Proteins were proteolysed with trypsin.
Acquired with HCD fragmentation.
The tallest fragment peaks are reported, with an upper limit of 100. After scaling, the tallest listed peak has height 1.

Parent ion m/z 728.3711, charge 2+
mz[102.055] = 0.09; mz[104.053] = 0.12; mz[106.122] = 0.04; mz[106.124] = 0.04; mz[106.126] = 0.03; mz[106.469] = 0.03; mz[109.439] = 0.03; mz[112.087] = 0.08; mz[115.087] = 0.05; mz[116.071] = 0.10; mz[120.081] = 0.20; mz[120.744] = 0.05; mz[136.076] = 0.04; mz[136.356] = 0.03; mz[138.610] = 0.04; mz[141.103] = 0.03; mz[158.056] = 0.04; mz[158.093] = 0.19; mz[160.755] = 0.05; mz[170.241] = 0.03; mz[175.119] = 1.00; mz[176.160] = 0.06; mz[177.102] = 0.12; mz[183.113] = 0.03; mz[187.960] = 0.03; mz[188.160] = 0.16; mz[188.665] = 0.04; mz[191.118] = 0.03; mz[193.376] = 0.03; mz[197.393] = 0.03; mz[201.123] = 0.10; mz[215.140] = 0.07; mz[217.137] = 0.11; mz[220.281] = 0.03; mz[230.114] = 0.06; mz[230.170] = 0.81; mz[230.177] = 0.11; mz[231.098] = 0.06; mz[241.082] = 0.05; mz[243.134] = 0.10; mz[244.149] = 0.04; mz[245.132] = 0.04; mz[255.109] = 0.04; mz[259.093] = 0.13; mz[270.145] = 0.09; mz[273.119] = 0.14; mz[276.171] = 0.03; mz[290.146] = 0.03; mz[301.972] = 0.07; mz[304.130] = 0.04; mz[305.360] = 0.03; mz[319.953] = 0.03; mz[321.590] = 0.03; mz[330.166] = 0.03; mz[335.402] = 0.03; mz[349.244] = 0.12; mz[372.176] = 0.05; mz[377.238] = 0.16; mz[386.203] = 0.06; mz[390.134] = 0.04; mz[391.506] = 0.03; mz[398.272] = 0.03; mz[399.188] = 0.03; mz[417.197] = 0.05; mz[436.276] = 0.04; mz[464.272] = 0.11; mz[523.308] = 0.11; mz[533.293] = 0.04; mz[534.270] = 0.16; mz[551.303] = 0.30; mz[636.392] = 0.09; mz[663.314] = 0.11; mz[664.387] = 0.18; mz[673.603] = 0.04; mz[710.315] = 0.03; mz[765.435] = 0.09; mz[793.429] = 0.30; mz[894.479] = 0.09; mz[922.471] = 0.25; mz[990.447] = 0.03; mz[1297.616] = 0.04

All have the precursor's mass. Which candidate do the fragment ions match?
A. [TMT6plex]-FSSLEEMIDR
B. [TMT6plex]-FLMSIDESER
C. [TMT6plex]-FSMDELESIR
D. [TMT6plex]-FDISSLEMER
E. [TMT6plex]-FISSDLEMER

The answer is A, [TMT6plex]-FSSLEEMIDR.

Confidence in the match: 0.99
Fragment matches: y1+ +R 175.119, y2+ +D 290.146, y4+ +MI 534.270, y5+ +E 663.314, b1+ +[TMT6plex]-F 377.238, b2+ +S 464.272, b3+ +S 551.303, b4+ +L 664.387, b5+ +E 793.429, b6+ +E 922.471, y1-NH3+ 158.093, y2-NH3+ 273.119, y3-NH3+ 386.203, b3-H2O+ 533.293, a1+ 349.244, a2+ 436.276, a3+ 523.308, a4+ 636.392, a5+ 765.435, a6+ 894.479, internal SL-H2O 183.113, internal SL 201.123, internal LE-CO 215.140, internal MI-CO 217.137, internal EE-CO 231.098, internal EE-H2O 241.082, internal LE 243.134, internal MI 245.132, internal EE 259.093, internal SLE 330.166, internal LEE 372.176, internal EEM 390.134, internal SSLE 417.197, Imm-E 102.055, Imm-M 104.053, Imm-R-NH3 112.087, Imm-F 120.081, intact tag 230.170